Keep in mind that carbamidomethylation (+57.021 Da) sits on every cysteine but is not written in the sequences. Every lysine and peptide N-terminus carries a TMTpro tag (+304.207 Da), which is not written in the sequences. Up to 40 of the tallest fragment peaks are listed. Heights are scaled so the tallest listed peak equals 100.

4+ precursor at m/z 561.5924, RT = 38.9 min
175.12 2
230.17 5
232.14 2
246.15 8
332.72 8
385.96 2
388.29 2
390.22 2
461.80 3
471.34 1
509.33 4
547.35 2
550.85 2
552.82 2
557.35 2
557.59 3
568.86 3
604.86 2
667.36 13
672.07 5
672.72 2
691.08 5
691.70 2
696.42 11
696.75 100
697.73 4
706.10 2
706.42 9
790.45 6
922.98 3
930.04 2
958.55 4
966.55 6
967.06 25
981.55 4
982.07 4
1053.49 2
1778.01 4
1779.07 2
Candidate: ANKITITNDKGR, strong
Modified residues: only the fixed ones
Elemental formula: C79[13C]21H174N22[15N]6O28
Precursor mass error: -7.7 ppm
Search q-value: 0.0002
Fragment matches: y1 175.12; y2 232.14; y3^2 332.72; y8^2 604.86; b3^2 461.80; b5^2 568.86; precursor-NH3^4 557.35

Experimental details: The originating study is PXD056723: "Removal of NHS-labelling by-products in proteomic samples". The study's record names Homo sapiens and Bos taurus. Digested with trypsin. The fragmentation method was HCD, and the measurements were made on Orbitrap Ascend.